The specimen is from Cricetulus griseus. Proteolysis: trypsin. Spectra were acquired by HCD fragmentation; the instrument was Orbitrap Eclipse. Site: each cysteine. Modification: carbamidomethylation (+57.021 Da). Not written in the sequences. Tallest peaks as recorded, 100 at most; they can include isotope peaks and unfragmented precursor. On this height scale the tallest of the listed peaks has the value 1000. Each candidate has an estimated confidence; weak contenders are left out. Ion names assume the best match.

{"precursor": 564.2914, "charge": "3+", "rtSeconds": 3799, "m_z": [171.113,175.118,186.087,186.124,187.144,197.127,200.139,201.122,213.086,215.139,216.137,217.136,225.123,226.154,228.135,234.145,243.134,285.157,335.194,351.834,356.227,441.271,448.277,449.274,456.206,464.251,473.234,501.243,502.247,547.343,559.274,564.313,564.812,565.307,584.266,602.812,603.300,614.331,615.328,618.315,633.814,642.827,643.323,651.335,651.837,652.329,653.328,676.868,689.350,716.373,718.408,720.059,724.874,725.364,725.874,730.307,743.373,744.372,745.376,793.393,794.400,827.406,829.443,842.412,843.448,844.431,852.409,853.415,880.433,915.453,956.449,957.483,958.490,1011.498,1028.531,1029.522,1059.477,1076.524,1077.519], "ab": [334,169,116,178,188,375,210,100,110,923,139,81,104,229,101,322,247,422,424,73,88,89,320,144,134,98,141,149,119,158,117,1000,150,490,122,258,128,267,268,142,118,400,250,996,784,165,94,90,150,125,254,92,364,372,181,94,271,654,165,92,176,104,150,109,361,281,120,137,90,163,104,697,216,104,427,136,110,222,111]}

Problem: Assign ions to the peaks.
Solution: 215.14 (a2) | 216.14 (y2-H2O) | 225.12 (b2-H2O) | 234.15 (y2) | 243.13 (b2) | 335.19 (y3) | 448.28 (y4) | 456.21 (PKDD internal) | 547.34 (y5) | 584.27 (PKDDQ internal) | 602.81 (y11++) | 642.83 (y12-NH3++) | 643.32 (y12-NH3++ 13C) | 651.34 (y12++) | 651.84 (y12++ 13C) | 718.41 (y7) | 724.87 (y13++) | 829.44 (y8-NH3) | 956.45 (b8-NH3) | 1076.52 (y10) | 1077.52 (y10 13C)

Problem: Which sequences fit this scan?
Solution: ELFPKDDQGNVLTSK (99%)
Probably co-isolated: VANVELYYR, 2+, precursor 563.80. Ions: 171.11 (b2) | 175.12 (y1) | 285.16 (b3) | 501.24 (y3) | 614.33 (y4) | 743.37 (y5)